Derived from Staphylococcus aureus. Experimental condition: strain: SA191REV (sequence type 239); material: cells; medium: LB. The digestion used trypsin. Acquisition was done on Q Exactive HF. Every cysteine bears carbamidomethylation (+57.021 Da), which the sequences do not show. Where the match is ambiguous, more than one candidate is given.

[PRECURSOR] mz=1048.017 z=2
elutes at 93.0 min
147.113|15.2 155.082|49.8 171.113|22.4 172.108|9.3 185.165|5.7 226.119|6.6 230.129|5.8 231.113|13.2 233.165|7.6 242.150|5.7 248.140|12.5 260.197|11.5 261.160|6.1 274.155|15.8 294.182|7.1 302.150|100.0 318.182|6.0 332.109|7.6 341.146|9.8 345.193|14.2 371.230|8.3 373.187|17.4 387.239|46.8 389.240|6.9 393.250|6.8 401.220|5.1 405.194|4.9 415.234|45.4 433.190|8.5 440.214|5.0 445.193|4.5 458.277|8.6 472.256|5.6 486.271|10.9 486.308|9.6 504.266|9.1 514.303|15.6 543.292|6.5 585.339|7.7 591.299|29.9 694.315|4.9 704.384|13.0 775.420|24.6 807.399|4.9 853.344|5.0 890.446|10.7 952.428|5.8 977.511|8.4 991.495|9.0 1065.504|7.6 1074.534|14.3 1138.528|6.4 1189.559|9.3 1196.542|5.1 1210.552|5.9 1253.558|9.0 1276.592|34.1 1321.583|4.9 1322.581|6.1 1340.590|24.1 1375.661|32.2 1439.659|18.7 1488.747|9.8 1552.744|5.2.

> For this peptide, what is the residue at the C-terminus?
Lysine, K.

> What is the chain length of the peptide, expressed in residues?
It has 20 residues.

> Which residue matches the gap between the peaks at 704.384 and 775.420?
The residue mass of alanine (A) is 71.037, which matches the gap of 71.036.

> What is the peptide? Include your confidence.
- AVAPGFIVSDM[Oxidation]TDALSDELK (0.99)

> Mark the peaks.
147.113	y1
171.113	b2
226.119	APG internal
242.150	b3
260.197	y2
302.150	PGF internal
318.182	GFI internal
332.109	SDE internal
371.230	y3-H2O
373.187	APGF internal
389.240	y3
415.234	PGFI internal
445.193	LSDE internal
504.266	y4
514.303	PGFIV internal
543.292	b6
591.299	y5
704.384	y6
775.420	y7
890.446	y8
991.495	y9
1074.534	y10-CH4SO
1138.528	y10
1189.559	y11-CH4SO
1253.558	y11
1276.592	y12-CH4SO
1322.581	y12-H2O
1340.590	y12
1375.661	y13-CH4SO
1439.659	y13
1488.747	y14-CH4SO
1552.744	y14

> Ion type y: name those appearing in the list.
y1, y2, y3, y4, y5, y6, y7, y8, y9, y10, y11, y12, y13 and y14.

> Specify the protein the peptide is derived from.
3-oxoacyl-[acyl-carrier-protein] reductase FabG (fabG, P0A0H9), residues 181 to 200.